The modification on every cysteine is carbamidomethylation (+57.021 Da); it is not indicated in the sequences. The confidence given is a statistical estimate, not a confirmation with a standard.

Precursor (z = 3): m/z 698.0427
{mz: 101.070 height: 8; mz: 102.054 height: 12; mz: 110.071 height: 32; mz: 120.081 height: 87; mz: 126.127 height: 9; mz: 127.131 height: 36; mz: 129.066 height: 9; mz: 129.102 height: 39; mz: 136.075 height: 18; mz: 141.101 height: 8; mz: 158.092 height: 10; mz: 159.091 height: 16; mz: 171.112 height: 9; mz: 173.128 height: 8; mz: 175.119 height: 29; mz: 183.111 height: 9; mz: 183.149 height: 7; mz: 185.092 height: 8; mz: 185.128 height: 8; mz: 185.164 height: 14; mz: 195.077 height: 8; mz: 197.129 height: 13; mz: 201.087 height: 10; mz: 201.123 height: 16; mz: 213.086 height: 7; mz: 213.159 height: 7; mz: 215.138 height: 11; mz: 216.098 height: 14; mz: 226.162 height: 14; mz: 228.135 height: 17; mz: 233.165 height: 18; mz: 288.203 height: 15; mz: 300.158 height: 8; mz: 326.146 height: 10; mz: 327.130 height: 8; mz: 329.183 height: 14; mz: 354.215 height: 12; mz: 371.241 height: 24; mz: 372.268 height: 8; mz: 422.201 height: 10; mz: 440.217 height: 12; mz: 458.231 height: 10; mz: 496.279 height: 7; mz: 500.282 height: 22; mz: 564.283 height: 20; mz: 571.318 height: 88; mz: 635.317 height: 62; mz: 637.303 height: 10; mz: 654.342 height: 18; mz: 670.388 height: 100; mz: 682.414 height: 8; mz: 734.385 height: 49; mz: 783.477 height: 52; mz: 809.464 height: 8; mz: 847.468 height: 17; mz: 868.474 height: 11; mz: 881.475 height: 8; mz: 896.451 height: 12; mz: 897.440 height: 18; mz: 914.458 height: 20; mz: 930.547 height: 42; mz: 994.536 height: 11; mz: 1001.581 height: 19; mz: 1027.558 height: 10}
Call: LNTQQSLELAFLVAEM[Oxidation]LR, very strong, 99%
Modifications: oxidation on M16; Elemental formula: C92H154N24O29S; Calculated mass: 2091.1034 Da; Backbone bonds with an ion: 11 of 17; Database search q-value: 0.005; Protein match: Phospho-2-dehydro-3-deoxyheptonate aldolase (KCV87_13470, A0AA45R6E7); Neutral mass: 2091.106 Da; Order taken from the database: L1-N2, Q4-E8, E15-M16
Annotation:
{mz: 101.070 height: 8 id: imm(Q); mz: 102.054 height: 12 id: imm(E); mz: 110.071 height: 32 id: unknown; mz: 120.081 height: 87 id: imm(F); mz: 126.127 height: 9 id: unknown; mz: 127.131 height: 36 id: unknown; mz: 129.066 height: 9 id: unknown; mz: 129.102 height: 39 id: unknown; mz: 136.075 height: 18 id: unknown; mz: 141.101 height: 8 id: unknown; mz: 158.092 height: 10 id: y1-NH3; mz: 159.091 height: 16 id: unknown; mz: 171.112 height: 9 id: unknown; mz: 173.128 height: 8 id: unknown; mz: 175.119 height: 29 id: y1; mz: 183.111 height: 9 id: unknown; mz: 183.149 height: 7 id: unknown; mz: 185.092 height: 8 id: unknown; mz: 185.128 height: 8 id: unknown; mz: 185.164 height: 14 id: unknown; mz: 195.077 height: 8 id: unknown; mz: 197.129 height: 13 id: unknown; mz: 201.087 height: 10 id: unknown; mz: 201.123 height: 16 id: unknown; mz: 213.086 height: 7 id: unknown; mz: 213.159 height: 7 id: unknown; mz: 215.138 height: 11 id: unknown; mz: 216.098 height: 14 id: unknown; mz: 226.162 height: 14 id: unknown; mz: 228.135 height: 17 id: b2; mz: 233.165 height: 18 id: unknown; mz: 288.203 height: 15 id: y2; mz: 300.158 height: 8 id: internal VAE; mz: 326.146 height: 10 id: unknown; mz: 327.130 height: 8 id: unknown; mz: 329.183 height: 14 id: b3; mz: 354.215 height: 12 id: unknown; mz: 371.241 height: 24 id: y3-CH4SO; mz: 372.268 height: 8 id: unknown; mz: 422.201 height: 10 id: unknown; mz: 440.217 height: 12 id: b4-NH3; mz: 458.231 height: 10 id: unknown; mz: 496.279 height: 7 id: unknown; mz: 500.282 height: 22 id: y4-CH4SO; mz: 564.283 height: 20 id: y4; mz: 571.318 height: 88 id: y5-CH4SO; mz: 635.317 height: 62 id: y5; mz: 637.303 height: 10 id: unknown; mz: 654.342 height: 18 id: unknown; mz: 670.388 height: 100 id: y6-CH4SO; mz: 682.414 height: 8 id: unknown; mz: 734.385 height: 49 id: y6; mz: 783.477 height: 52 id: y7-CH4SO; mz: 809.464 height: 8 id: unknown; mz: 847.468 height: 17 id: y7; mz: 868.474 height: 11 id: unknown; mz: 881.475 height: 8 id: unknown; mz: 896.451 height: 12 id: b8-H2O; mz: 897.440 height: 18 id: b8-NH3; mz: 914.458 height: 20 id: b8; mz: 930.547 height: 42 id: y8-CH4SO; mz: 994.536 height: 11 id: y8; mz: 1001.581 height: 19 id: y9-CH4SO; mz: 1027.558 height: 10 id: b9}

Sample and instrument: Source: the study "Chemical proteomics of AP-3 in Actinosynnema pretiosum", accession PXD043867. Sample: Actinosynnema pretiosum. Sample details: strain: ATCC 31280; material: mycelium cell lysate; genotype: wild type; extract: photoaffinity probe pull-down, streptavidin enrichment; tmt mix: dead-YNE control probe (126) and QG-YNE AP-3 probe (127). Proteolysis was carried out with trypsin. Fragment spectra were generated by HCD and measured on Orbitrap Fusion Lumos.